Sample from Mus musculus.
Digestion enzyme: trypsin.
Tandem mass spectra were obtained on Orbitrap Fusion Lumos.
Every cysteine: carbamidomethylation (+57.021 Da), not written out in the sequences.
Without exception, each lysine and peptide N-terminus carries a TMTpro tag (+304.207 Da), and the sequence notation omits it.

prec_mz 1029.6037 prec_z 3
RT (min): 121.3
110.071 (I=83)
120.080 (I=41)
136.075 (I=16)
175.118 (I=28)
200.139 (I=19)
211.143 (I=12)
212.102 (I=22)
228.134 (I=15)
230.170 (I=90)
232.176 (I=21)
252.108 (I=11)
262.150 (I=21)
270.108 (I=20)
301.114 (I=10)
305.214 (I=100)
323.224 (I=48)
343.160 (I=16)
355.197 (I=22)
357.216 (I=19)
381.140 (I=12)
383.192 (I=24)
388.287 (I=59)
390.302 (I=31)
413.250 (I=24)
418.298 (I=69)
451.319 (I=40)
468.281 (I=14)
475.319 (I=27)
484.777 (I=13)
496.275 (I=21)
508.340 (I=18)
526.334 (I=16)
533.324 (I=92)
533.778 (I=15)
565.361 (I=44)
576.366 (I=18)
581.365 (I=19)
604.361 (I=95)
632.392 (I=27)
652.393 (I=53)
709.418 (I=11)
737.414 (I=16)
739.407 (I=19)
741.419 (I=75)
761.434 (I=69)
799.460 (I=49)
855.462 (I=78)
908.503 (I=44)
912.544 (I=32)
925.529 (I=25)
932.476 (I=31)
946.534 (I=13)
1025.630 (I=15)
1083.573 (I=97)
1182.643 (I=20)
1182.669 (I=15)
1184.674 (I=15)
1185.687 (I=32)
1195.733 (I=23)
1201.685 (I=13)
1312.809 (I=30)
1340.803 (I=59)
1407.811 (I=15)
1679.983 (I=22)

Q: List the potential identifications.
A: LDVEFKPLEPN(deam)GILLFSGGK
Chance of being right: 0.98

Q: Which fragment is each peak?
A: imm F = 120.080; internal PN(deam)G = 270.108; whole tag = 305.214; internal PN(deam)GI = 383.192; a1 = 390.302; b1 = 418.298; y1 = 451.319; internal PN(deam)GIL = 496.275; y2 = 508.340; b2 = 533.324; y3 = 565.361; b3 = 632.392; y4 = 652.393; internal EFK = 709.418; b4 = 761.434; y5 = 799.460; b5 = 908.503; y6 = 912.544; b11^2 = 946.534; y7 = 1025.630; y9 = 1195.733; a6 = 1312.809; b6 = 1340.803; y11 = 1407.811; b9 = 1679.983